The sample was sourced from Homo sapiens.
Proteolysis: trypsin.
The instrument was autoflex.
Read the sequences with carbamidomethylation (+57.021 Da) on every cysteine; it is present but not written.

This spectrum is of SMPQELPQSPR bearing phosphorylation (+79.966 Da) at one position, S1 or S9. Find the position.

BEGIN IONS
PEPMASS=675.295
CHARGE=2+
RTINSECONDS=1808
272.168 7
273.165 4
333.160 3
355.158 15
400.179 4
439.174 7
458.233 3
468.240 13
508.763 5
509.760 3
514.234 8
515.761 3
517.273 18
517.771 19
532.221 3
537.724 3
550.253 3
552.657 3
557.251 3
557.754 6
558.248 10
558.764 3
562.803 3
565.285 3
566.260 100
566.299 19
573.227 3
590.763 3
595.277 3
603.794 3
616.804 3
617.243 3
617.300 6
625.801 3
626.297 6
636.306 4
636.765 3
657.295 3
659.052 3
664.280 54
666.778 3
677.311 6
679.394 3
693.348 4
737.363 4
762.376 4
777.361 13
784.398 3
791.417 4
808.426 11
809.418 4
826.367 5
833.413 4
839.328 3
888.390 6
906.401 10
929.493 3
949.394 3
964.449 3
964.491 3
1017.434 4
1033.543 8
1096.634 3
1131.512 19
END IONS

y9^2+ at 566.260, y5 at 664.280 and y9 at 1131.512 can be explained by S9 but not by S1. The modification lies on S9, hence SMPQELPQS[+79.9663]PR.

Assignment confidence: high
Marked peaks: 272.17 y2 | 439.17 y3 | 664.28 y5 | 777.36 y6 | 906.40 y7 | 1131.51 y9 | 566.26 y9^2+ | 573.23 b5 | 566.30 y5-98 | 679.39 y6-98 | 808.43 y7-98 | 888.39 y7-18 | 1017.43 y8-17 | 1033.54 y9-98 | 517.27 y9-98^2+ | 557.25 y9-18^2+ | 557.75 y9-17^2+ | 626.30 precursor-98^2+ | 666.78 precursor-17^2+ | 355.16 internal-PQE | 468.24 internal-PQEL | 693.35 internal-PQELPQ | 517.77 y9-98^2+ M+1